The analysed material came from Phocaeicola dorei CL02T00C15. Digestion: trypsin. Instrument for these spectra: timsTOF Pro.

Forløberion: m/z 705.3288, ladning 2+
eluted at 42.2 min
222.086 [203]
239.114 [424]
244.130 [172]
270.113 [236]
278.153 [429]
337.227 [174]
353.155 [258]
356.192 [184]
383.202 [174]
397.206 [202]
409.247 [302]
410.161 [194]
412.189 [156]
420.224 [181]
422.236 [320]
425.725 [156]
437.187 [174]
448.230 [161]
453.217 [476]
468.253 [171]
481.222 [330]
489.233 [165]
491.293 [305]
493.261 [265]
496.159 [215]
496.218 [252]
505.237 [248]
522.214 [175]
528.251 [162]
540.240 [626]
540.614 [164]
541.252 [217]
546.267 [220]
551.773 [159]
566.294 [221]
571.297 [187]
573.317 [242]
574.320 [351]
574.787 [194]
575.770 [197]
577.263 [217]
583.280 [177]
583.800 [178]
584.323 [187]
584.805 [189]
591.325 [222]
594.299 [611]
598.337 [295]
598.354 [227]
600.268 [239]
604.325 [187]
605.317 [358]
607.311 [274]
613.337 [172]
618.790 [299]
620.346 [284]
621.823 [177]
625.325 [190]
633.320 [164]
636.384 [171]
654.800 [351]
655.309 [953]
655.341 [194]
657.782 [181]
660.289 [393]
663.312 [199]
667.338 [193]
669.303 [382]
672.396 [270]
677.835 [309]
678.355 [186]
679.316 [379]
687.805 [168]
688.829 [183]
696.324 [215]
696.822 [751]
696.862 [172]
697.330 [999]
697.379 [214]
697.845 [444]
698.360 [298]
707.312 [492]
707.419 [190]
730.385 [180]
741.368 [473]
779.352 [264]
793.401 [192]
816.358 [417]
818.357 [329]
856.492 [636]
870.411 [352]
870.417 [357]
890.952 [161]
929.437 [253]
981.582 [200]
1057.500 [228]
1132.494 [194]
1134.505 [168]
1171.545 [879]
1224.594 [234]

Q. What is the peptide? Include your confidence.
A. THNQLFEFDMK (0.99)

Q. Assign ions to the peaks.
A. 239.114 is b2, 278.153 is y2, 353.155 is b3, 356.192 is int(NQL), 453.217 is a4, 481.222 is b4, 594.299 is b5, 654.800 is y10²⁺, 696.324 is prec-H2O²⁺, 696.822 is prec-NH3²⁺, 741.368 is b6, 816.358 is y6, 870.411 is b7, 929.437 is y7, 1057.500 is y8, 1132.494 is b9, 1171.545 is y9